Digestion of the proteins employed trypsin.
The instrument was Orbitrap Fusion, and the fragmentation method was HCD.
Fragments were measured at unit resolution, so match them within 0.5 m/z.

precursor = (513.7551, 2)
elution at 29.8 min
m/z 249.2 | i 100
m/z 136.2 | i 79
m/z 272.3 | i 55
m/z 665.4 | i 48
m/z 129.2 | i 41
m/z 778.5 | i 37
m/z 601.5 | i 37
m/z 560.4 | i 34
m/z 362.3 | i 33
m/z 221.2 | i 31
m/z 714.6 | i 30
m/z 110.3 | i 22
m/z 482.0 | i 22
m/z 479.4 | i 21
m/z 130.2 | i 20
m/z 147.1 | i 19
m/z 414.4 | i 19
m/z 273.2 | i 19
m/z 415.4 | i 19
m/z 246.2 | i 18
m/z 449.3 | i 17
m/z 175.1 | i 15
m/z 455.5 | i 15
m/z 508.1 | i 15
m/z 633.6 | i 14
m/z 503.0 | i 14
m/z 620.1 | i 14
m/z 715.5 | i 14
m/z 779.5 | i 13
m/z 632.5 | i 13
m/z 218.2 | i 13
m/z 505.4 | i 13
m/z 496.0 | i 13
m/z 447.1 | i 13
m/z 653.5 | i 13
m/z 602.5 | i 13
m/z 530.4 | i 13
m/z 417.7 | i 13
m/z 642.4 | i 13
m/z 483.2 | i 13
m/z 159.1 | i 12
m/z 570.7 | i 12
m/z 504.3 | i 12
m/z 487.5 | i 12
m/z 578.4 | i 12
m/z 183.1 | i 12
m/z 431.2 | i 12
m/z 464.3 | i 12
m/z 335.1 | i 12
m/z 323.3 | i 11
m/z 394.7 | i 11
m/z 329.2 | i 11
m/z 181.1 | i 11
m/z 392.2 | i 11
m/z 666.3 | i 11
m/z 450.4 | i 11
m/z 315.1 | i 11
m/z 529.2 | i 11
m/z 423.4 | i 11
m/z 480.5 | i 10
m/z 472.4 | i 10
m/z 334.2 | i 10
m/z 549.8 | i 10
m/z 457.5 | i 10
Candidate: (pyro)-QHLSVM(ox)GQK (99%)
Molecular formula: C43H71N13O14S; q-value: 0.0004
Peak labels: 110.3 -> Imm-H | 129.2 -> y1-H2O | 147.1 -> y1 | 221.2 -> a2 | 249.2 -> b2 | 334.2 -> a3 | 362.3 -> b3 | 449.3 -> b4 | 479.4 -> y4 | 530.4 -> b5-H2O | 578.4 -> y5 | 665.4 -> y6 | 666.3 -> y6 iso1 | 778.5 -> y7 | 779.5 -> y7 iso1